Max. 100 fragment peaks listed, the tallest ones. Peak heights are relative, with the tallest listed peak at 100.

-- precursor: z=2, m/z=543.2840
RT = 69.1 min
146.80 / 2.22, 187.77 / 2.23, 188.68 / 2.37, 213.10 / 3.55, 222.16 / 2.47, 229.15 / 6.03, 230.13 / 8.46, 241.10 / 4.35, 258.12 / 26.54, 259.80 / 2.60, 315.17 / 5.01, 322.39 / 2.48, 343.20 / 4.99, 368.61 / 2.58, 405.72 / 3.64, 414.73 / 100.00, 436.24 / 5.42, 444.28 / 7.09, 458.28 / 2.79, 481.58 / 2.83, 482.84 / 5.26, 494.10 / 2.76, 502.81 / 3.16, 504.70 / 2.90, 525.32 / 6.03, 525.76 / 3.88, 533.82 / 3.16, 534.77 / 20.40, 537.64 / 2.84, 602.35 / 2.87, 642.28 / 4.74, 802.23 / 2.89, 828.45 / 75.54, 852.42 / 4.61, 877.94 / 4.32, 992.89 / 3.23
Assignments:
* 444.28 = y4
* 602.35 = y6 +SA
* 828.45 = y8 +PE
* 414.73 = y8++
* 258.12 = b2 +WA
* 642.28 = b6
* 852.42 = b8 +PL
* 405.72 = y8-H2O++
* 230.13 = a2
* 534.77 = prec-NH3++
Candidate peptides:
1) WAPESAPLKS (prob. 90%)
Modified residues: none | Molecular formula: C50H76N12O15 | Precursor mass error: -1.7 ppm | Share of listed intensity explained: 73% | Bonds covered: 4 of 9 | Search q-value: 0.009 | Neutral mass: 1084.553 Da

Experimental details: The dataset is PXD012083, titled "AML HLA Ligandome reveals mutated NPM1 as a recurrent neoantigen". Sampled organism(s): Homo sapiens. The study profiles HLA class I and class II (HLA-DR) ligandomes of primary acute myeloid leukemia tumor samples and two AML cell lines to look for endogenous neoantigens from recurrent shared mutations such as NPM1. Thirteen patient PBMC samples were each measured three times with complementary acquisition methods on an Orbitrap Elite, and the cell lines were measured on a Fusion Lumos. Recorded for this sample: material: peripheral blood mononuclear cells; clinical group: acute myeloid leukemia; extract: HLA-bound peptides (immunoprecipitation). Enzyme field: none; sample not digested. MS2 fragmentation method: CID.